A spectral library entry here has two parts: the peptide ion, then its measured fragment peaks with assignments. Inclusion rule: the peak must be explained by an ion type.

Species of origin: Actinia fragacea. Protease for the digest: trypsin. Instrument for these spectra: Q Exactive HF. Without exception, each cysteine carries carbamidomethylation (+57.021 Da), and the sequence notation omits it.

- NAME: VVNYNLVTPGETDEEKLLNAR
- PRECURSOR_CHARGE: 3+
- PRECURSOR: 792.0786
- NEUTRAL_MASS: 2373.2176
No.,Peak m/z,I,label
1,136.08,5,Y immonium
2,171.15,30,a2
3,173.13,3,VT-CO internal
4,175.12,4,y1
5,199.14,20,b2
6,200.14,6,NL-CO internal
7,201.12,5,VT internal
8,213.16,4,LV internal
9,214.12,6,VN internal
10,228.13,8,NL internal
11,246.15,3,y2
12,250.12,14,NY-CO internal
13,278.11,22,NY internal
14,284.12,5,PGE internal
15,313.19,22,b3
16,327.20,7,NLV internal
17,360.20,5,y3
18,377.18,4,VNY internal
19,385.17,3,TPGE internal
20,391.20,6,YNL internal
21,392.15,12,NYN internal
22,428.25,3,NLVT internal
23,448.25,4,a4
24,473.28,7,y4
25,476.25,3,b4
26,500.20,4,PGETD internal
27,505.24,9,NYNL internal
28,573.26,4,b5-NH3
29,586.36,8,y5
30,594.81,3,y10++
31,659.34,2,y11++
32,686.35,3,b6-NH3
33,687.84,8,y12++
34,703.37,4,b6
35,714.46,6,y6
36,727.36,5,y13-H2O++
37,727.86,7,y13-NH3++
38,736.37,100,y13++
39,777.89,6,y14-H2O++
40,786.89,48,y14++
41,827.42,3,y15-H2O++
42,836.43,13,y15++
43,843.50,5,y7
44,892.97,6,y16++
45,941.48,3,y17-NH3++
46,949.99,5,y17++
47,972.54,8,y8
48,1087.57,6,y9
49,1188.62,10,y10
50,1374.68,7,y12
51,1471.73,40,y13
52,1572.78,14,y14
53,1671.85,4,y15
$$$$
Match probability: 99%

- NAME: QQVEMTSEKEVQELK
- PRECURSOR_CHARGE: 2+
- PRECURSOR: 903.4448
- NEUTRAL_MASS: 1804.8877
No.,Peak m/z,I,label
1,101.07,11,a1
2,129.10,17,y1-H2O
3,147.11,23,y1
4,229.12,7,VE internal
5,239.11,14,b2-H2O
6,240.10,29,b2-NH3
7,257.12,31,b2
8,260.20,17,y2
9,338.18,15,b3-H2O
10,339.16,38,b3-NH3
11,356.19,18,b3
12,371.23,9,y3-H2O
13,467.22,17,b4-H2O
14,468.21,26,b4-NH3
15,500.27,7,y4-NH3
16,595.81,7,y10++
17,616.36,13,y5
18,661.33,14,y11++
19,745.40,11,y6
20,775.39,22,y13++
21,894.44,79,p-H2O++
22,894.94,100,p-NH3++
23,1002.54,13,y8
24,1089.57,25,y9
25,1190.62,26,y10
26,1272.57,15,b11-NH3
27,1321.66,31,y11
28,1450.70,28,y12
29,1549.77,13,y13
$$$$
Match probability: 90%

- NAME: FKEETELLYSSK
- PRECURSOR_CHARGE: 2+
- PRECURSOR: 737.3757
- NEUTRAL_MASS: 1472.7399
No.,Peak m/z,I,label
1,120.08,14,F immonium
2,129.10,100,y1-H2O
3,130.09,3,y1-NH3
4,136.08,8,Y immonium
5,147.11,10,y1
6,216.13,4,y2-H2O
7,234.14,12,y2
8,259.14,4,b2-NH3
9,276.17,18,b2
10,321.18,15,y3
11,344.18,3,TEL internal
12,387.20,5,b3-H2O
13,405.21,12,b3
14,484.24,17,y4
15,489.18,3,EETE internal
16,597.32,8,y5
17,663.84,14,y11++
18,710.41,6,y6
19,839.45,5,y7
20,940.49,10,y8
21,990.51,3,b8
22,1051.53,3,y9-H2O
23,1069.54,14,y9
24,1180.58,6,y10-H2O
25,1198.58,38,y10
$$$$
Match probability: 99%

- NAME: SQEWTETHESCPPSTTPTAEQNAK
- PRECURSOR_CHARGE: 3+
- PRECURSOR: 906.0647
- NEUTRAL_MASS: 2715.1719
No.,Peak m/z,I,label
1,129.10,13,y1-H2O
2,133.04,9,C(cam) immonium
3,199.07,10,b2-NH3
4,216.10,42,b2
5,243.11,8,QN internal
6,332.19,11,y3
7,345.14,17,b3
8,429.72,12,y8++
9,460.25,7,y4
10,484.24,10,PPSTT internal
11,531.22,7,b4
12,589.29,8,y5
13,622.81,7,y12++
14,660.33,13,y6
15,671.33,76,y13++
16,858.43,100,y8
17,959.47,19,y9
18,1060.52,16,y10
19,1128.45,15,b9
20,1186.52,9,y21++
21,1215.48,19,b10
22,1227.58,7,y12-NH3
23,1244.61,27,y12
24,1341.66,24,y13
25,1357.50,19,b11-H2O
26,1375.52,32,b11
$$$$
Match probability: 99%